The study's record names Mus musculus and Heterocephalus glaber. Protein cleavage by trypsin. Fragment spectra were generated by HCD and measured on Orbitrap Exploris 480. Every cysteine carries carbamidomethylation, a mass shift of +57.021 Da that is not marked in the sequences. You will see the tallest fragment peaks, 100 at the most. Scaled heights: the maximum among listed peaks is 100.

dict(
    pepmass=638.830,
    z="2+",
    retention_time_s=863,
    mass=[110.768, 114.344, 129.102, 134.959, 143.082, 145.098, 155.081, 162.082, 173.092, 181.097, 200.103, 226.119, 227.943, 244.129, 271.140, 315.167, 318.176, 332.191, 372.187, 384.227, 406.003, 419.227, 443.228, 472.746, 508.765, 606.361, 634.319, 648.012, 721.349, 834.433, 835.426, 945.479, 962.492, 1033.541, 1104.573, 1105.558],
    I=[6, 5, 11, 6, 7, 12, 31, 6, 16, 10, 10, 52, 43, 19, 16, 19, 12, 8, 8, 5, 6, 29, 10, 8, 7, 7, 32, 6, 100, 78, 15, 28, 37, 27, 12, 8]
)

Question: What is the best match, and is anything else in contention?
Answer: ATAAQISSQTGNK
Certainty: secure
Alternatives: none

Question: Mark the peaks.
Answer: [(129.102, "y1-H2O+"), (143.082, "internal-AA"), (145.098, "a2+"), (155.081, "b2-H2O+"), (173.092, "b2+"), (200.103, "internal-AQ"), (226.119, "b3-H2O+"), (244.129, "b3+"), (271.140, "internal-AAQ"), (315.167, "b4+"), (318.176, "y3+"), (372.187, "internal-TAAQ"), (384.227, "internal-AAQI"), (419.227, "y4+"), (443.228, "b5+"), (472.746, "y9-H2O++"), (634.319, "y6+"), (721.349, "y7+"), (834.433, "y8+"), (945.479, "y9-NH3+"), (962.492, "y9+"), (1033.541, "y10+"), (1104.573, "y11+")]